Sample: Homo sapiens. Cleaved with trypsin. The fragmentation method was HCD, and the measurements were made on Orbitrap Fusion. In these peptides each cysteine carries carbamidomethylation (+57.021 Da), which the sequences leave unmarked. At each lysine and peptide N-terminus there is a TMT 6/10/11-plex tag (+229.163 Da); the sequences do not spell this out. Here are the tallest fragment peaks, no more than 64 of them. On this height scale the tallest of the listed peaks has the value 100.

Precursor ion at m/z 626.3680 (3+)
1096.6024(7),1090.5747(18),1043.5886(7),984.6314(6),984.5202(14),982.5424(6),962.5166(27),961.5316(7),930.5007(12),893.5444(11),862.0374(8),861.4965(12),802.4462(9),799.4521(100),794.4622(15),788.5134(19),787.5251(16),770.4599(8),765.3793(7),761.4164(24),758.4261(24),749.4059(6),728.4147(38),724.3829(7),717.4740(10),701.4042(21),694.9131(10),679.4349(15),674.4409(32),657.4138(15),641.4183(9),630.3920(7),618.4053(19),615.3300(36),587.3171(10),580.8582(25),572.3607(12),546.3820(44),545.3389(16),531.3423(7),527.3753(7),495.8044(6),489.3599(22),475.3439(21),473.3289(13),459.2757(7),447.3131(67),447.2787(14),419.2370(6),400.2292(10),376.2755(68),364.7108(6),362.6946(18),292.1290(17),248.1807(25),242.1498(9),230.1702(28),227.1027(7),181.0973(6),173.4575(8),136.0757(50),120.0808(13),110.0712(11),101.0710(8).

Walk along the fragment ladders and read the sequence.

Precursor m/z 626.3680 at 3+ works out to 1876.082 Da neutral mass.

y series read C-terminus first; origin at water plus a proton (19.018):
y1 376.2755: +357.2577 = K(+229.16)
y2 447.3131: +71.0376 = A
y3 546.3820: +99.0689 = V
y4 674.4409: +128.0589 = Q
y5 787.5251: +113.0842 = L/I
The gap from the last y ion to the whole peptide (MH+) is 1089.56, which corresponds to residues not identified by this step

Reading the b ions from the N-terminus, with a proton (1.007) as the start:
b 615.3300: +614.3227 = residues not identified by this step
b 728.4147: +113.0847 = L/I
b 799.4521: +71.0374 = A
b 962.5166: +163.0645 = Y
b 1090.5747: +128.0581 = Q

What the steps support is [614.3227]LAYQLQVAK; they leave the rest open. Read L as L or I.

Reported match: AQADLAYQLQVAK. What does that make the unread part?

[+229.1629]-AQAD accounts for the 614.3227 gap (calc. 614.323).
Total: 1876.082 Da calculated, 1876.082 Da from the precursor.

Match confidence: 0.99
Fragment assignments:
101.07: immonium Q
136.08: immonium Y
230.17: cleaved tag
242.15: internal QL
292.13: internal YQ
376.28: y1
447.31: y2
546.38: y3
615.33: b4
657.41: y4-NH3
674.44: y4
728.41: b5
787.53: y5
799.45: b6
962.52: b7
1090.57: b8